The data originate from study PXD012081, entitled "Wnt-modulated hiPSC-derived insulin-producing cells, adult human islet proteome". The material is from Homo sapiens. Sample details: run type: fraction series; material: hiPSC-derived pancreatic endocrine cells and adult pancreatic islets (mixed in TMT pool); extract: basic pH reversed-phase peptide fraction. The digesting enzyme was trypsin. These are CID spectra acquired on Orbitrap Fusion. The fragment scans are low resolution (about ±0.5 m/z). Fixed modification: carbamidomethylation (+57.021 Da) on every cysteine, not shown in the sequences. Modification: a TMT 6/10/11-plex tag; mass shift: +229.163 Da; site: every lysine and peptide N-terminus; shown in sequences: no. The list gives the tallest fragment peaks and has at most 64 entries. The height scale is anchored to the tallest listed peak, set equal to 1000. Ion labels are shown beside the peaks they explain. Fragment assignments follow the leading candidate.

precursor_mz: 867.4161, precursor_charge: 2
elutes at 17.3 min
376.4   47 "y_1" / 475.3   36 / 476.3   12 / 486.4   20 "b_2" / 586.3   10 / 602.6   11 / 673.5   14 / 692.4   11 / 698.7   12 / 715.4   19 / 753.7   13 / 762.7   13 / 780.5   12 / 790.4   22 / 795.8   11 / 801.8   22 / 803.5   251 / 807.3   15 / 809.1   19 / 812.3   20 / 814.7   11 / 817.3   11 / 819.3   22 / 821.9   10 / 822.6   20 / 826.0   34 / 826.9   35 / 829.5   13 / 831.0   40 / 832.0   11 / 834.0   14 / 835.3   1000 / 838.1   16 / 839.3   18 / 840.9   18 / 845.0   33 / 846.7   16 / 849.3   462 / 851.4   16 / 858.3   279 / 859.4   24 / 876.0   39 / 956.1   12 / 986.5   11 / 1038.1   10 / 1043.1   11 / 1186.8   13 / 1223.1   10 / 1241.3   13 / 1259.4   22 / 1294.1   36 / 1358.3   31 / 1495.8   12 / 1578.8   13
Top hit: QQM(ox)GADGM(ox)YDK (prob. 90%)
Mods: oxidation on M3 and oxidation on M8; Chemical formula: C66[13C]8H118N16[15N]2O25S2; Theoretical neutral mass: 1732.8166 Da; Matched intensity: 2%; Cleavages seen: 2 of 10; Neutral mass: 1732.818 Da